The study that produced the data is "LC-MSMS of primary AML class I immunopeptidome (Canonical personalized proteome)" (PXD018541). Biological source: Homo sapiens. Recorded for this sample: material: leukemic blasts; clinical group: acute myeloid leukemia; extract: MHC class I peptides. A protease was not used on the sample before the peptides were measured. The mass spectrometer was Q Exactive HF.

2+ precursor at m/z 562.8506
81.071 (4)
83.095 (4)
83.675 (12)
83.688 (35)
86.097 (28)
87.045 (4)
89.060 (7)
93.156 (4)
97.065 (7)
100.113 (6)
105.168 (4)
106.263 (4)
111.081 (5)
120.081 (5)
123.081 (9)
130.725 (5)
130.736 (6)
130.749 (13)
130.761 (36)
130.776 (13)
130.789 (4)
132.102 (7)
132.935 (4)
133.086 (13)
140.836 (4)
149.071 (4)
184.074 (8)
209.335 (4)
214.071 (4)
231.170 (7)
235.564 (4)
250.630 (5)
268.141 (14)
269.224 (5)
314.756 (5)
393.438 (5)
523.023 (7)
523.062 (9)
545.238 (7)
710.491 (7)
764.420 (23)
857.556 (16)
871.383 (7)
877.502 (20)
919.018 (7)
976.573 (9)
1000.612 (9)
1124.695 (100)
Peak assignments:
| m/z | ion |
|---|---|
| 86.097 | imm. L/I |
| 120.081 | imm. F |
| 132.102 | y1 |
| 231.170 | y2 |
| 268.141 | b2 |
| 710.491 | y6 |
| 764.420 | b6-NH3 |
| 857.556 | y7 |
| 877.502 | b7-NH3 |
| 976.573 | b8-NH3 |
| 1124.695 | parent |
Best match: [Gln->pyro-Glu]-QRFPRILVL (prob. 99%)
Mods: cyclisation to pyroglutamate on the N-terminus
Elemental formula: C54H89N15O11
Calculated monoisotopic mass: 1123.6866 Da
Explained intensity: 45%
Cleavages seen: 4 of 8
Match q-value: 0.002
Protein: Ubiquitin carboxyl-terminal hydrolase 21 (USP21, Q9UK80)
Protein positions: 453-461
Stretches of unproven order: Q1-R2, P4-L7